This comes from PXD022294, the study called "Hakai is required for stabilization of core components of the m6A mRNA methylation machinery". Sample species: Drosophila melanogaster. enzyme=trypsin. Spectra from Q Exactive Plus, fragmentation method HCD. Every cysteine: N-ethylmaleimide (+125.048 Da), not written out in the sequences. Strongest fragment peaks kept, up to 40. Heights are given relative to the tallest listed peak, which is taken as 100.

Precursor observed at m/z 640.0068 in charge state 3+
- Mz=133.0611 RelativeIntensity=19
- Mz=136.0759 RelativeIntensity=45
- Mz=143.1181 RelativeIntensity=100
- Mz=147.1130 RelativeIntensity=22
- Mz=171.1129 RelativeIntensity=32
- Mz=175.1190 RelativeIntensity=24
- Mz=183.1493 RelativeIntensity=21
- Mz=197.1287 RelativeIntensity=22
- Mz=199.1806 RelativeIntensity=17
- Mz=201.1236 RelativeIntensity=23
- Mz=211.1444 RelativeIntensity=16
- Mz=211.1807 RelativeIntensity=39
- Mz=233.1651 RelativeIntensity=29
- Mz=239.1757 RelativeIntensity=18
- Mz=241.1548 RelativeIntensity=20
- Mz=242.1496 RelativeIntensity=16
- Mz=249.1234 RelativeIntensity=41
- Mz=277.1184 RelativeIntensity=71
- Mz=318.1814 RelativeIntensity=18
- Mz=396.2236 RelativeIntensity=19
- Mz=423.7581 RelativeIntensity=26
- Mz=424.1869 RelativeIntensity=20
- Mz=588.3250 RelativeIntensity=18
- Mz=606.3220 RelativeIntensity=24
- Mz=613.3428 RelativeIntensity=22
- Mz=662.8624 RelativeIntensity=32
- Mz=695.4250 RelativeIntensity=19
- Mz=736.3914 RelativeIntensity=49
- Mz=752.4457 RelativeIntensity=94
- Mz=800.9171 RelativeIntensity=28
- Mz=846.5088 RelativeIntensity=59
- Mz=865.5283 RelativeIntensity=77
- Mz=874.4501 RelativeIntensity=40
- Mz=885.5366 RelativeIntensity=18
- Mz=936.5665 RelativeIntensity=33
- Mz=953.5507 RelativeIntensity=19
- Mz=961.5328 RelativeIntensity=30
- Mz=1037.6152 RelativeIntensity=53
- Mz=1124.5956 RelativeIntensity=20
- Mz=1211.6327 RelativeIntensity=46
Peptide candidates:
- GLFEFLSYDPFDKVLK (0.99)
PTMs: none
Chemical formula: C94H136N18O25
Theoretical neutral mass: 1916.9924 Da
Precursor error: +3.2 ppm
Share of listed intensity explained: 54%
Bond coverage: 9 of 15
From protein: HECT-type E3 ubiquitin transferase (HUWE1, X2JF73)
Protein positions: 735-750
Annotated peaks:
147.1130: y1
846.5088: y7
423.7581: y7++
961.5328: y8
1124.5956: y9
1211.6327: y10
606.3220: y10++
662.8624: y11++
736.3914: y12++
800.9171: y13++
874.4501: y14++
171.1129: b2
318.1814: b3
143.1181: a2
201.1236: int(LS)
249.1234: int(FE-CO)
277.1184: int(FE)
424.1869: int(FEF)
136.0759: imm(Y)
Likely also present: AAVTAIGFILFR (2+), giving y1 175.1190, b3 242.1496, y5 695.4250, y6 752.4457, y7 865.5283, y8 936.5665, y9 1037.6152